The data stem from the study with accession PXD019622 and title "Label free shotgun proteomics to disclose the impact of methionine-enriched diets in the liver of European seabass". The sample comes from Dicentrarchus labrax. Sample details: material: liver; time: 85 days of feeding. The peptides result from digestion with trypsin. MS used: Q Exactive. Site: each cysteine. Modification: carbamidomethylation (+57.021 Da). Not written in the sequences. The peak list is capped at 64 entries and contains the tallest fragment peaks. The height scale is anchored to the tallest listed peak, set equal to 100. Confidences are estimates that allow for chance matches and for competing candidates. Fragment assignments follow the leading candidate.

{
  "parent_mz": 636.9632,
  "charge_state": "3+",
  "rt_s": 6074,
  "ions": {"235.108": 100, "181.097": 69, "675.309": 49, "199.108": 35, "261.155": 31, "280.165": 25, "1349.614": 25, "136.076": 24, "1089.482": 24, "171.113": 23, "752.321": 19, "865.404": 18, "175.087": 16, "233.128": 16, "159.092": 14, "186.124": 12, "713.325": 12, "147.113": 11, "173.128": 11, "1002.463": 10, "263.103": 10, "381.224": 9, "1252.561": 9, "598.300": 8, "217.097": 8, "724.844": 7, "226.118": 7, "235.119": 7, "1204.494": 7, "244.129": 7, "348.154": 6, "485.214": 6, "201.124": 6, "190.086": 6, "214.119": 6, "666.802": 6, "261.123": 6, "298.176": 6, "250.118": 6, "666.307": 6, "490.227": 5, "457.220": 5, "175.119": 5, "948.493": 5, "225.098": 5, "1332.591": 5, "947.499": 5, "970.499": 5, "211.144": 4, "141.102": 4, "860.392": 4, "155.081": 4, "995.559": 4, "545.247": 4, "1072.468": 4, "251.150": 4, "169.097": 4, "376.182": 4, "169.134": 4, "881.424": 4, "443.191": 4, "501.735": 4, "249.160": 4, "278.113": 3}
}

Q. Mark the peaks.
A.
ion	m/z
y1	147.113
y2	261.155
y3	376.182
y4	490.227
y6	752.321
y7	865.404
y8	1002.463
y8++	501.735
y9++	545.247
y10	1252.561
y11	1349.614
y11++	675.309
y12++	724.844
b2	263.103
y2-NH3	244.129
y9-NH3	1072.468
y11-NH3	1332.591
y11-H2O++	666.307
y11-NH3++	666.802
b4-H2O	443.191
a2	235.108
PT-CO internal	171.113
TV-CO internal	173.128
PT-H2O internal	181.097
PT internal	199.108
TV internal	201.124
SH internal	225.098
PY-CO internal	233.128
HL internal	251.150
PY internal	261.123
PTV-H2O internal	280.165
PTV internal	298.176
PYS internal	348.154
PYSH internal	485.214
PYSHL internal	598.300
PYSHLD internal	713.325
Y immonium	136.076

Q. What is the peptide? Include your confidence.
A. DFPTVPYSHLDFNDNK, 99%

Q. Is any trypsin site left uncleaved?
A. No missed sites.

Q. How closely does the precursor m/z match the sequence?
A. m/z (calc) = 636.9636; error = -0.6 ppm.

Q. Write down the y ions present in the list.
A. y1, y2, y3, y4, y6, y7, y8, y9, y10, y11 and y12.

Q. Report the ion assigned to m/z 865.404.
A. m/z 865.404 is due to y7, that is, the last 7 residues (LDFNDNK), charge 1+.